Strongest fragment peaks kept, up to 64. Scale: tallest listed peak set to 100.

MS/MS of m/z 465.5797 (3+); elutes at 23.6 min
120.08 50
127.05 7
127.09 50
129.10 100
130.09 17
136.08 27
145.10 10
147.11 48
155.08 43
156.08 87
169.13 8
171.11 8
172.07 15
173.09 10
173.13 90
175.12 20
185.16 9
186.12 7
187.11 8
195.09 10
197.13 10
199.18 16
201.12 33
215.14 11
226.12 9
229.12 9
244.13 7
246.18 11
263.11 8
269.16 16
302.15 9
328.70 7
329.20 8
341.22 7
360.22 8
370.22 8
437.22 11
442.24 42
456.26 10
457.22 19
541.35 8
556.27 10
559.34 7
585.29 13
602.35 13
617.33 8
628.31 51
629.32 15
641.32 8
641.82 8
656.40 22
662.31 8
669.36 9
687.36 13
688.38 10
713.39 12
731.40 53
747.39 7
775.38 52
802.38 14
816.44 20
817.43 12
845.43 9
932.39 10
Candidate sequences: none found
Neutral mass: 1393.717 Da

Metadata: Cysts and early stolons lysed, reduced/alkylated, proteolytically digested and cleaned up; label-free LC-MS/MS on an Orbitrap instrument; data processed in Proteome Discoverer. Recorded for this sample: organism: Turritopsis sp; material: early stolon; treatment: mechanical injury. Enzyme: trypsin. MS instrument: LTQ Orbitrap | fragmentation: HCD.